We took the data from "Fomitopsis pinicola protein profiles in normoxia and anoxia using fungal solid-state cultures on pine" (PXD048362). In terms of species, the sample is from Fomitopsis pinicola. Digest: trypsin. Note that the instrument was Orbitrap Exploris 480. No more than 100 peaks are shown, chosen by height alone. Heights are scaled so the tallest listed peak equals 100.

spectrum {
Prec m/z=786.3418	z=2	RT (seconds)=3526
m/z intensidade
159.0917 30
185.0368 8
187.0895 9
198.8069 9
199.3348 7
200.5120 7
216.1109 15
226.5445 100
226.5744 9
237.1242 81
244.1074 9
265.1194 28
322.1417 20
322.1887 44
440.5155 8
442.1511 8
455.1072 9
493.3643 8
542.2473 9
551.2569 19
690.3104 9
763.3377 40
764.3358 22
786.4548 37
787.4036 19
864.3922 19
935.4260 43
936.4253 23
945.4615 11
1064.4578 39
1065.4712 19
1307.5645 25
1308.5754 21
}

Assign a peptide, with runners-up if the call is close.
TYGWEATPDNDFR [99%]

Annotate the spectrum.
* 237.1242 = a2
* 322.1887 = y2
* 935.4260 = y8
* 763.3377 = y6
* 1064.4578 = y9
* 159.0917 = W immonium
* 265.1194 = b2
* 1307.5645 = y11
* 936.4253 = y8+i
* 764.3358 = y6+i
* 1308.5754 = y11+i
* 322.1417 = b3
* 864.3922 = y7
* 551.2569 = y4
* 244.1074 = int(GW)